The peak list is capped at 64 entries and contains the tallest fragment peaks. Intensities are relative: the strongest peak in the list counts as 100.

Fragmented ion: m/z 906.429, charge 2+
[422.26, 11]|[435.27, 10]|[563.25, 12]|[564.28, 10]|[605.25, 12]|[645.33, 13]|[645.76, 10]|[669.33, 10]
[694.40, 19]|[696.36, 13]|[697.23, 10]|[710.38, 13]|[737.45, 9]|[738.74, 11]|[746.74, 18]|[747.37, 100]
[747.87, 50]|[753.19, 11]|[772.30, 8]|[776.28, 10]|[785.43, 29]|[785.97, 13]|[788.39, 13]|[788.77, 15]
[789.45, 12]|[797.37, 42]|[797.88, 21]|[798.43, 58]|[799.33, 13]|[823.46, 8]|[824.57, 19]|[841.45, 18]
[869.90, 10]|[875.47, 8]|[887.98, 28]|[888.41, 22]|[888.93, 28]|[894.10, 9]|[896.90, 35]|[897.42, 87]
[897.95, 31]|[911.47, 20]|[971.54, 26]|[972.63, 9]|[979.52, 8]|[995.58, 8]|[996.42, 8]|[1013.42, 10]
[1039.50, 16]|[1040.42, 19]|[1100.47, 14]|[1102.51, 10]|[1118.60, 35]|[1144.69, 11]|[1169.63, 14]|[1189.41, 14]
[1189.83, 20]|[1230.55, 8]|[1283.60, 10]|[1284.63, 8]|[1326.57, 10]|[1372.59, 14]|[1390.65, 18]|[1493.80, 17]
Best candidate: ELENHAFFSSLDFQK
Match confidence: 0.99
Modifications: none; Formula: C83H118N20O26; Intensity explained: 25%; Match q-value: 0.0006; Source protein: Non-specific serine/threonine protein kinase (AB1Y20_003527, A0AB34J709); Residues whose order the peaks leave open: E1-L2, E3-N4, H5-A6, F8-S9, S10-D12, F13-K15
Interpreted peaks:
[422.26, 11] = y3|[435.27, 10] = unknown|[563.25, 12] = unknown|[564.28, 10] = unknown|[605.25, 12] = b5-H2O|[645.33, 13] = unknown|[645.76, 10] = unknown|[669.33, 10] = unknown
[694.40, 19] = b6|[696.36, 13] = unknown|[697.23, 10] = unknown|[710.38, 13] = unknown|[737.45, 9] = y6|[738.74, 11] = unknown|[746.74, 18] = unknown|[747.37, 100] = unknown
[747.87, 50] = unknown|[753.19, 11] = unknown|[772.30, 8] = unknown|[776.28, 10] = unknown|[785.43, 29] = y13++|[785.97, 13] = unknown|[788.39, 13] = unknown|[788.77, 15] = unknown
[789.45, 12] = unknown|[797.37, 42] = unknown|[797.88, 21] = unknown|[798.43, 58] = unknown|[799.33, 13] = unknown|[823.46, 8] = b7-H2O|[824.57, 19] = unknown|[841.45, 18] = b7
[869.90, 10] = unknown|[875.47, 8] = unknown|[887.98, 28] = unknown|[888.41, 22] = unknown|[888.93, 28] = unknown|[894.10, 9] = unknown|[896.90, 35] = unknown|[897.42, 87] = parent-H2O++
[897.95, 31] = unknown|[911.47, 20] = unknown|[971.54, 26] = y8|[972.63, 9] = y8 M+1|[979.52, 8] = unknown|[995.58, 8] = unknown|[996.42, 8] = unknown|[1013.42, 10] = unknown
[1039.50, 16] = unknown|[1040.42, 19] = unknown|[1100.47, 14] = unknown|[1102.51, 10] = unknown|[1118.60, 35] = y9|[1144.69, 11] = unknown|[1169.63, 14] = unknown|[1189.41, 14] = unknown
[1189.83, 20] = unknown|[1230.55, 8] = unknown|[1283.60, 10] = unknown|[1284.63, 8] = unknown|[1326.57, 10] = y11|[1372.59, 14] = b12-H2O|[1390.65, 18] = b12|[1493.80, 17] = unknown

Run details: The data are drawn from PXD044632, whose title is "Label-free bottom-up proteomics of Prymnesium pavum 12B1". Origin (species): Prymnesium parvum. Lyophilized cells lysed in urea/SDS buffer, sonicated, reduced (DTT), alkylated (IAA), trypsin digested; nanoLC C18 (150 mm) 183-min gradient, Orbitrap Fusion positive mode, data-dependent HCD with ion-trap MS2. Experimental condition: strain: 12B1; material: lyophilized cell pellet; extract: tryptic peptides (urea/SDS lysate). The digestion used trypsin. How were the spectra acquired? On Orbitrap Fusion, using CID. Low-resolution MS/MS; allow 0.5 m/z on fragment masses.